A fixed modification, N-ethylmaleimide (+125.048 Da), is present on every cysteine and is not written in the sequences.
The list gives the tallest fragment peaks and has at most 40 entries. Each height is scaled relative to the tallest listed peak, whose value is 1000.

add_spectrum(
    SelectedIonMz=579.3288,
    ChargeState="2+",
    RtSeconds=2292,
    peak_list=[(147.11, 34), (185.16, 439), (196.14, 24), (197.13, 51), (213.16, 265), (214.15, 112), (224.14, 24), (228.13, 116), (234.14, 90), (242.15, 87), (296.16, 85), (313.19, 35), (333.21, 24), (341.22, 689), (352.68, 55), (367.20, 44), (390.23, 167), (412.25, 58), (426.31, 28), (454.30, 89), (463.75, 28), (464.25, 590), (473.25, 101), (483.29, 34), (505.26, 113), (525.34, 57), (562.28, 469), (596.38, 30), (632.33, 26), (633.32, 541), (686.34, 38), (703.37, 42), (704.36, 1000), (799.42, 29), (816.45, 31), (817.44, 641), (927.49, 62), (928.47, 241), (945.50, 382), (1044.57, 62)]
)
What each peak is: 147.11: y1+ +K; 234.14: y2+ +S; 333.21: y3+ +V; 390.23: y4+ +G; 505.26: y5+ +N[+0.9840]; 562.28: y6+ +G; 633.32: y7+ +A; 704.36: y8+ +A; 352.68: y8++; 817.44: y9+ +I; 945.50: y10+ +Q; 473.25: y10++; 1044.57: y11+ +V; 213.16: b2+ +IV; 341.22: b3+ +Q; 454.30: b4+ +I; 525.34: b5+ +A; 596.38: b6+ +A; 686.34: y8-H2O+; 927.49: y10-H2O+; 928.47: y10-NH3+; 464.25: y10-H2O++; 185.16: a2+; 426.31: a4+; 214.15: int(QI-CO); 228.13: int(VQ); 242.15: int(QI); 313.19: int(QIA); 412.25: int(VQIA)
Top candidate: IVQIAAGN[+0.9840]GVSK
Conf.: 99%
Modifications: deamidation on N8
Elemental formula: C50H88N14O17
Precursor mass error: -1.8 ppm
Matched intensity: 94%
Cleavages seen: 11 of 11
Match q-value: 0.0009
Precursor neutral mass: 1156.643 Da

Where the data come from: Organisms in this study: Yarrowia lipolytica and Rhodotorula toruloides. Sample details: strain: IFO0880; material: cells; method: label-free data-dependent acquisition, Orbitrap Fusion Lumos. Digestion of the proteins employed trypsin. Fragment ions were generated by HCD.